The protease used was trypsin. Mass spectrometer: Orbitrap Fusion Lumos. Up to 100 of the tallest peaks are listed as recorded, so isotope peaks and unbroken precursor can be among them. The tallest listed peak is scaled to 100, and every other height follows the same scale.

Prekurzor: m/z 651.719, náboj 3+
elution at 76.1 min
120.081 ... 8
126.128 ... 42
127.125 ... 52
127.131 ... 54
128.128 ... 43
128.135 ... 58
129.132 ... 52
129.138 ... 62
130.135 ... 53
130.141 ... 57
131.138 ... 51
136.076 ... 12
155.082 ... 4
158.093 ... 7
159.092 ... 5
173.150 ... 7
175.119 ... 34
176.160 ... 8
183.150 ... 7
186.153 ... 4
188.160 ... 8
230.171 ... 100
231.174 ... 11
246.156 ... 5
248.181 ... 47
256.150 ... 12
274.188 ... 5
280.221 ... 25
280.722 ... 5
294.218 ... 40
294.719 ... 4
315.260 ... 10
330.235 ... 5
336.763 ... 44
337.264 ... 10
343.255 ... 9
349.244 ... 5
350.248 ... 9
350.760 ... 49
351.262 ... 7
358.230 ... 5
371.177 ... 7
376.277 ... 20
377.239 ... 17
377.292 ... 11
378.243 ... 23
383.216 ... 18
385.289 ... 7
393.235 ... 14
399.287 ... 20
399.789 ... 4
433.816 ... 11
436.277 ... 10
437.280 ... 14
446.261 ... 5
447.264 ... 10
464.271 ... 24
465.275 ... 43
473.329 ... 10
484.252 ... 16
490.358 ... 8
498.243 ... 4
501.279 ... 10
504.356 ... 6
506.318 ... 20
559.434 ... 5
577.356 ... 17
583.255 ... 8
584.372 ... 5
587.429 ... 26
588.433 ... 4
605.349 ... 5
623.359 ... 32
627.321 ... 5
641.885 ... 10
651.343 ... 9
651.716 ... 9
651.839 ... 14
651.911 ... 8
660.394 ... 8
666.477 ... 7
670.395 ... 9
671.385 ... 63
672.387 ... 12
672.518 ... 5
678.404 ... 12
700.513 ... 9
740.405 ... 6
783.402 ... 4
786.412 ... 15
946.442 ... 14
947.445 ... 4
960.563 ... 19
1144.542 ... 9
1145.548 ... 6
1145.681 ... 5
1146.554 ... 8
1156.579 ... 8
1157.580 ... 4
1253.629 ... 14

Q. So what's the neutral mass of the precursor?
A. With 1.00728 as the proton mass, (m/z − 1.00728) × 3 = 1952.135 Da.

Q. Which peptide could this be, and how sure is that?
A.
1) [TMT6plex]-K[TMT6plex]LPPIC[Carbamidomethyl]N[Deamidated]GLPTQR - 99%

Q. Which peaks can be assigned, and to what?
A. [(126.128, "tag reporter"), (127.125, "tag reporter"), (127.131, "tag reporter"), (128.128, "tag reporter"), (128.135, "tag reporter"), (129.132, "tag reporter"), (129.138, "tag reporter"), (130.135, "tag reporter"), (130.141, "tag reporter"), (131.138, "tag reporter"), (158.093, "y1-NH3"), (175.119, "y1"), (230.171, "whole tag"), (231.174, "whole tag M+1"), (294.218, "b1++"), (294.719, "b1++ M+1"), (350.760, "b2++"), (351.262, "b2++ M+1"), (371.177, "internal PIC[Carbamidomethyl]"), (399.287, "b3++"), (399.789, "b3++ M+1"), (484.252, "y4-NH3"), (501.279, "y4"), (504.356, "b5++"), (559.434, "a1"), (583.255, "internal PPIC[Carbamidomethyl]N[Deamidated]"), (584.372, "b6++"), (587.429, "b1"), (588.433, "b1 M+1"), (627.321, "y11++"), (641.885, "b7++"), (651.716, "parent+++"), (670.395, "b8++"), (671.385, "y6"), (672.387, "y6 M+1"), (672.518, "a2"), (700.513, "b2"), (786.412, "y7"), (946.442, "y8"), (947.445, "y8 M+1"), (1156.579, "y10"), (1157.580, "y10 M+1"), (1253.629, "y11")]

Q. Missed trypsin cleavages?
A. Total missed: 1 (after K1).

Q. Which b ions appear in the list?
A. b1, b2, b3, b5, b6, b7 and b8.

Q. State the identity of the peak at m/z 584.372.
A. The m/z 584.372 peak is b6++, meaning the first 6 residues (KLPPIC), charge 2+.